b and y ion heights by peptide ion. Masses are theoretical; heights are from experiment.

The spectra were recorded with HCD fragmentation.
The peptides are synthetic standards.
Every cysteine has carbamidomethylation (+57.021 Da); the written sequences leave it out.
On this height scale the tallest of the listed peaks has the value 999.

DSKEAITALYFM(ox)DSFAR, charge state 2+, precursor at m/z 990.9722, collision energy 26
175.119 ... 55 <y(1)>
331.161 ... 79 <b(3)>
460.204 ... 396 <b(4)>
480.257 ... 277 <y(4)>
531.241 ... 570 <b(5)>
644.325 ... 737 <b(6)>
742.319 ... 102 <y(6)>
745.373 ... 315 <b(7)>
816.410 ... 438 <b(8)>
889.387 ... 504 <y(7)>
889.943 ... 268 <y(15)^2+>
929.494 ... 466 <b(9)>
933.459 ... 511 <y(16)^2+>
1052.451 ... 999 <y(8)>
1092.557 ... 311 <b(10)>
1165.535 ... 725 <y(9)>
1236.572 ... 645 <y(10)>
1337.620 ... 942 <y(11)>
1450.703 ... 317 <y(12)>
1521.741 ... 256 <y(13)>
1650.783 ... 85 <y(14)>

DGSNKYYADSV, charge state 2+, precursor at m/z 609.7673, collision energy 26
118.086 ... 385 <y(1)>
173.056 ... 82 <b(2)>
205.118 ... 915 <y(2)>
507.712 ... 234 <b(9)^2+>
665.289 ... 327 <b(6)>
828.352 ... 548 <b(7)>
899.389 ... 522 <b(8)>
1014.416 ... 999 <b(9)>
1101.448 ... 309 <b(10)>

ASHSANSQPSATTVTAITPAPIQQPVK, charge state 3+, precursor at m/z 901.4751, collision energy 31
147.113 ... 46 <y(1)>
296.135 ... 39 <b(3)>
343.234 ... 141 <y(3)>
383.167 ... 64 <b(4)>
405.248 ... 81 <y(7)^2+>
454.204 ... 75 <b(5)>
471.293 ... 47 <y(4)>
489.293 ... 122 <y(9)^2+>
519.734 ... 56 <b(11)^2+>
539.816 ... 54 <y(10)^2+>
568.247 ... 71 <b(6)>
570.257 ... 39 <b(12)^2+>
599.351 ... 68 <y(5)>
620.781 ... 55 <b(13)^2+>
655.279 ... 55 <b(7)>
670.315 ... 24 <b(14)^2+>
720.839 ... 67 <b(15)^2+>
756.358 ... 77 <b(16)^2+>
783.338 ... 409 <b(8)>
809.488 ... 400 <y(7)>
863.424 ... 38 <b(18)^2+>
880.525 ... 66 <y(8)>
977.578 ... 999 <y(9)>
1038.460 ... 86 <b(11)>
1078.625 ... 440 <y(10)>
1139.508 ... 57 <b(12)>
1191.710 ... 157 <y(11)>
1240.555 ... 36 <b(13)>
1262.747 ... 62 <y(12)>
1339.624 ... 47 <b(14)>
1363.794 ... 84 <y(13)>

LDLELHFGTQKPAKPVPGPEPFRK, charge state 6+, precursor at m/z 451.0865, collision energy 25
147.113 ... 16 <y(1)>
229.118 ... 260 <b(2)>
274.171 ... 231 <y(4)^2+>
303.214 ... 16 <y(2)>
309.840 ... 159 <y(8)^3+>
342.202 ... 11 <b(3)>
361.198 ... 9 <b(6)^2+>
375.213 ... 33 <y(10)^3+>
387.219 ... 164 <y(6)^2+>
415.730 ... 104 <y(7)^2+>
428.231 ... 7 <b(11)^3+>
450.282 ... 42 <y(3)>
464.256 ... 999 <y(8)^2+>
471.245 ... 22 <b(4)>
473.942 ... 162 <y(13)^3+>
513.790 ... 23 <y(9)^2+>
516.640 ... 69 <y(14)^3+>
547.335 ... 415 <y(4)>
559.310 ... 70 <b(15)^3+>
559.326 ... 70 <y(15)^3+>
562.317 ... 68 <y(10)^2+>
612.016 ... 23 <y(17)^3+>
626.364 ... 13 <y(11)^2+>
643.691 ... 32 <b(18)^3+>
661.039 ... 48 <y(18)^3+>
676.378 ... 65 <y(5)>
706.725 ... 19 <y(19)^3+>
710.409 ... 86 <y(13)^2+>
773.430 ... 44 <y(6)>
787.434 ... 12 <y(21)^3+>
830.452 ... 61 <y(7)>
927.505 ... 37 <y(8)>

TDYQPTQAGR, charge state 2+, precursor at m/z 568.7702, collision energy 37
175.119 ... 30 <y(1)>
217.082 ... 167 <b(2)>
232.140 ... 26 <y(2)>
266.646 ... 2 <y(5)^2+>
303.178 ... 45 <y(3)>
315.172 ... 31 <y(6)^2+>
380.145 ... 57 <b(3)>
431.236 ... 27 <y(4)>
508.204 ... 5 <b(4)>
532.284 ... 58 <y(5)>
629.337 ... 999 <y(6)>
757.395 ... 87 <y(7)>
920.458 ... 72 <y(8)>
1035.485 ... 13 <y(9)>

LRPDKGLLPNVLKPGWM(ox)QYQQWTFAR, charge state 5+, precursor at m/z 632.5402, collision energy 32
175.119 ... 265 <y(1)>
246.156 ... 107 <y(2)>
247.640 ... 30 <y(4)^2+>
270.192 ... 113 <b(2)>
340.679 ... 28 <y(5)^2+>
390.740 ... 53 <b(7)^2+>
393.224 ... 450 <y(3)>
447.282 ... 229 <b(8)^2+>
482.272 ... 84 <b(4)>
494.272 ... 999 <y(4)>
495.808 ... 40 <b(9)^2+>
552.830 ... 117 <b(10)^2+>
595.689 ... 147 <b(16)^3+>
602.364 ... 300 <b(11)^2+>
644.701 ... 148 <b(17)^3+>
658.906 ... 138 <b(12)^2+>
667.389 ... 37 <b(6)>
680.352 ... 692 <y(5)>
687.387 ... 269 <b(18)^3+>
722.954 ... 60 <b(13)^2+>
741.742 ... 96 <b(19)^3+>
780.473 ... 104 <b(7)>
784.428 ... 105 <b(20)^3+>
808.410 ... 317 <y(6)>
893.557 ... 262 <b(8)>
936.469 ... 78 <y(7)>
1030.577 ... 46 <b(18)^2+>

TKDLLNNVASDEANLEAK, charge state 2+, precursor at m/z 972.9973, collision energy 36
147.113 ... 484 <y(1)>
218.150 ... 812 <y(2)>
230.150 ... 647 <b(2)>
345.177 ... 999 <b(3)>
347.193 ... 461 <y(3)>
458.261 ... 522 <b(4)>
460.277 ... 496 <y(4)>
571.345 ... 179 <b(5)>
574.320 ... 383 <y(5)>
645.357 ... 423 <y(6)>
685.388 ... 125 <b(6)>
774.399 ... 322 <y(7)>
799.431 ... 143 <b(7)>
889.426 ... 183 <y(8)>
898.499 ... 158 <b(8)>
976.458 ... 482 <y(9)>
1047.495 ... 781 <y(10)>
1146.564 ... 323 <y(11)>
1260.607 ... 174 <y(12)>
1374.650 ... 258 <y(13)>
1485.718 ... 103 <b(14)>
1487.734 ... 148 <y(14)>

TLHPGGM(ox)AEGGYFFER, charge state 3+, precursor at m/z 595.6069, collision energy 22
175.119 ... 46 <y(1)>
215.139 ... 48 <b(2)>
226.119 ... 6 <y(3)^2+>
299.653 ... 121 <y(4)^2+>
304.162 ... 82 <y(2)>
352.198 ... 111 <b(3)>
355.668 ... 247 <b(7)^2+>
381.184 ... 147 <y(5)^2+>
391.187 ... 282 <b(8)^2+>
409.695 ... 47 <y(6)^2+>
438.206 ... 126 <y(7)^2+>
451.230 ... 401 <y(3)>
455.708 ... 657 <b(9)^2+>
484.219 ... 205 <b(10)^2+>
502.727 ... 43 <y(8)^2+>
506.272 ... 8 <b(5)>
512.729 ... 140 <b(11)^2+>
538.246 ... 70 <y(9)^2+>
563.294 ... 44 <b(6)>
594.261 ... 181 <b(12)^2+>
598.298 ... 728 <y(4)>
611.763 ... 14 <y(10)^2+>
667.795 ... 62 <b(13)^2+>
668.785 ... 25 <y(12)^2+>
710.329 ... 215 <b(7)>
717.311 ... 114 <y(13)^2+>
741.330 ... 9 <b(14)^2+>
761.362 ... 203 <y(5)>
781.366 ... 289 <b(8)>
785.841 ... 65 <y(14)^2+>
805.851 ... 9 <b(15)^2+>
818.383 ... 255 <y(6)>
842.383 ... 8 <y(15)^2+>
875.405 ... 999 <y(7)>
910.409 ... 160 <b(9)>
967.430 ... 61 <b(10)>
1004.447 ... 104 <y(8)>
1024.452 ... 121 <b(11)>
1075.484 ... 44 <y(9)>
1187.515 ... 55 <b(12)>

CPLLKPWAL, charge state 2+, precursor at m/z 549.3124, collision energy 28
132.102 ... 570 <y(1)>
203.139 ... 390 <y(2)>
258.091 ... 147 <b(2)>
371.175 ... 737 <b(3)>
469.297 ... 554 <y(8)^2+>
483.765 ... 999 <b(8)^2+>
484.259 ... 530 <b(4)>
486.271 ... 490 <y(4)>
614.366 ... 603 <y(5)>
727.450 ... 531 <y(6)>
840.534 ... 379 <y(7)>
895.486 ... 226 <b(7)>
966.523 ... 291 <b(8)>

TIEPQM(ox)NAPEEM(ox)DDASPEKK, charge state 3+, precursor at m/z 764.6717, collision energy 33
147.113 ... 91 <y(1)>
215.139 ... 999 <b(2)>
251.155 ... 26 <y(4)^2+>
275.208 ... 267 <y(2)>
330.190 ... 19 <y(6)^2+>
344.182 ... 221 <b(3)>
404.250 ... 20 <y(3)>
445.217 ... 34 <y(8)^2+>
501.303 ... 541 <y(4)>
518.734 ... 78 <y(9)^2+>
583.256 ... 51 <y(10)^2+>
588.335 ... 189 <y(5)>
647.777 ... 38 <y(11)^2+>
659.372 ... 265 <y(6)>
696.303 ... 415 <y(12)^2+>
731.822 ... 78 <y(13)^2+>
774.399 ... 204 <y(7)>
788.843 ... 56 <y(14)^2+>
830.371 ... 89 <b(7)>
862.361 ... 107 <y(15)^2+>
889.426 ... 220 <y(8)>
901.408 ... 27 <b(8)>
926.390 ... 46 <y(16)^2+>
974.917 ... 378 <y(17)^2+>
1036.462 ... 106 <y(9)>
1039.438 ... 46 <y(18)^2+>
1165.504 ... 63 <y(10)>
1294.547 ... 47 <y(11)>
1391.599 ... 378 <y(12)>
1462.637 ... 50 <y(13)>
1576.680 ... 37 <y(14)>

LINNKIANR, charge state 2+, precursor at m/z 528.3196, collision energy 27
175.119 ... 141 <y(1)>
227.175 ... 243 <b(2)>
289.162 ... 76 <y(2)>
341.218 ... 84 <b(3)>
358.214 ... 27 <y(6)^2+>
360.199 ... 227 <y(3)>
415.236 ... 999 <y(7)^2+>
455.261 ... 45 <b(4)>
471.778 ... 366 <y(8)^2+>
473.283 ... 416 <y(4)>
583.356 ... 54 <b(5)>
601.378 ... 174 <y(5)>
696.440 ... 99 <b(6)>
715.421 ... 237 <y(6)>
767.477 ... 42 <b(7)>
829.464 ... 864 <y(7)>